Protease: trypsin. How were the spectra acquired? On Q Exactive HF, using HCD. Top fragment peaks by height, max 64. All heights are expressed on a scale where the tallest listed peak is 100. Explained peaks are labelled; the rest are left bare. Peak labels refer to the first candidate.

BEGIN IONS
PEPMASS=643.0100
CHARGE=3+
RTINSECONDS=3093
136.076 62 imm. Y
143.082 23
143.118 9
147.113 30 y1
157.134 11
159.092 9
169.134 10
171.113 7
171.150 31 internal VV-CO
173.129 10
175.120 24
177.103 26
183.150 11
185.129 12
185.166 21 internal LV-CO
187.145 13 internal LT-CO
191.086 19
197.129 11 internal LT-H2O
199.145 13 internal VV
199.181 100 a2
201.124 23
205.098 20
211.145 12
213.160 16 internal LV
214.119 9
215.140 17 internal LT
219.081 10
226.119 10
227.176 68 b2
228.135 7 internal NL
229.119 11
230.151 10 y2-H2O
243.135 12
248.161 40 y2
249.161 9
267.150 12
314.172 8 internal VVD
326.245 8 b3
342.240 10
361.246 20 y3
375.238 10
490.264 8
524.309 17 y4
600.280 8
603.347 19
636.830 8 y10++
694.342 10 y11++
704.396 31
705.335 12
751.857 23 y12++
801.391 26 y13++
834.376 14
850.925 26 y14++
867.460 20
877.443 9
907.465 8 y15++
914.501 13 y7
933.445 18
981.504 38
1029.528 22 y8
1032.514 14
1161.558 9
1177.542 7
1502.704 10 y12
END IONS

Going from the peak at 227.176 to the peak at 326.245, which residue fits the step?
The difference is 99.069, which corresponds to valine (V), residue mass 99.068.

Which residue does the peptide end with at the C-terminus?
Lysine, symbol K.

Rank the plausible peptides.
* ILVVDDDKDYNLYLTK | near certain

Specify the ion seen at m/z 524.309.
What appears at m/z 524.309 is y4, namely the last 4 residues (YLTK), charge 1+.

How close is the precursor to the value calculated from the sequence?
The m/z should be 643.0068 in theory, so the error is +5.0 ppm.